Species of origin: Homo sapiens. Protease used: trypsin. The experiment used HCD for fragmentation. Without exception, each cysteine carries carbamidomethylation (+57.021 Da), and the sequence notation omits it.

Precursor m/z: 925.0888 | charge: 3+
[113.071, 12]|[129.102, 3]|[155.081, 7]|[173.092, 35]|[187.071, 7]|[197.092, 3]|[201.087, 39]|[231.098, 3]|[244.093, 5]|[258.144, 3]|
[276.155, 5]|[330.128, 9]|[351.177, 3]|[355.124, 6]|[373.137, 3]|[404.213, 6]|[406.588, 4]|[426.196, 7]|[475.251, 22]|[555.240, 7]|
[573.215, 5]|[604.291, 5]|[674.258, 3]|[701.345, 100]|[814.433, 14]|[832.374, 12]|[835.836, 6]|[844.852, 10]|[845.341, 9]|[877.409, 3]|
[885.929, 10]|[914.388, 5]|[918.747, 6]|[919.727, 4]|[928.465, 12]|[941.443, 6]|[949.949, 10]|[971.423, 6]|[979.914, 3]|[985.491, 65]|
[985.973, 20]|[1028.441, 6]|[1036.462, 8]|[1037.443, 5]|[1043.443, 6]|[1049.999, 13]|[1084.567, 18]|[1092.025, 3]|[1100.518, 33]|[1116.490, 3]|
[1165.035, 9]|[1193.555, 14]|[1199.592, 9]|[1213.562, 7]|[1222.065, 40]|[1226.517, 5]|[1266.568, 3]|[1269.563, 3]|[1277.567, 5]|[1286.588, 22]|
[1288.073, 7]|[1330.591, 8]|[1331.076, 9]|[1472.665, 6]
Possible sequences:
1. AEEGGETEAQK(+42.01)EGSEDVGNLPEAQEK: 0.90
Modified residues: acetylation on K11; Formula: C112H177N31O51; Calculated monoisotopic mass: 2772.2210 Da; Share of listed intensity explained: 61%; Source protein: SH3 domain-binding glutamic acid-rich protein (SH3BGR, P55822); Protein positions: 172-197; Taxon: Homo sapiens; Order not fixed by the main ion series: A1-E2, G4-E6, A9-E12, G13-E15, E25-K26
Peak annotations:
[113.071, 12] [?]|[129.102, 3] [y1-H2O]|[155.081, 7] [?]|[173.092, 35] [a2]|[187.071, 7] [int. EG]|[197.092, 3] [?]|[201.087, 39] [b2]|[231.098, 3] [int. ET]|[244.093, 5] [int. EGG]|[258.144, 3] [y2-H2O]|
[276.155, 5] [y2]|[330.128, 9] [b3]|[351.177, 3] [y6^2]|[355.124, 6] [?]|[373.137, 3] [int. EEGG]|[404.213, 6] [y3]|[406.588, 4] [?]|[426.196, 7] [int. PEAQ]|[475.251, 22] [y4]|[555.240, 7] [int. PEAQE]|
[573.215, 5] [b6]|[604.291, 5] [y5]|[674.258, 3] [b7]|[701.345, 100] [y6]|[814.433, 14] [y7]|[832.374, 12] [?]|[835.836, 6] [?]|[844.852, 10] [?]|[845.341, 9] [b16^2]|[877.409, 3] [y16-H2O^2]|
[885.929, 10] [?]|[914.388, 5] [b18-H2O^2]|[918.747, 6] [?]|[919.727, 4] [?]|[928.465, 12] [y8]|[941.443, 6] [y17-H2O^2]|[949.949, 10] [?]|[971.423, 6] [?]|[979.914, 3] [?]|[985.491, 65] [y9]|
[985.973, 20] [y18^2]|[1028.441, 6] [b20-NH3^2]|[1036.462, 8] [?]|[1037.443, 5] [?]|[1043.443, 6] [?]|[1049.999, 13] [?]|[1084.567, 18] [y10]|[1092.025, 3] [y20-H2O^2]|[1100.518, 33] [?]|[1116.490, 3] [?]|
[1165.035, 9] [?]|[1193.555, 14] [?]|[1199.592, 9] [y11]|[1213.562, 7] [y23-H2O^2]|[1222.065, 40] [?]|[1226.517, 5] [?]|[1266.568, 3] [?]|[1269.563, 3] [?]|[1277.567, 5] [?]|[1286.588, 22] [?]|
[1288.073, 7] [?]|[1330.591, 8] [?]|[1331.076, 9] [?]|[1472.665, 6] [y14]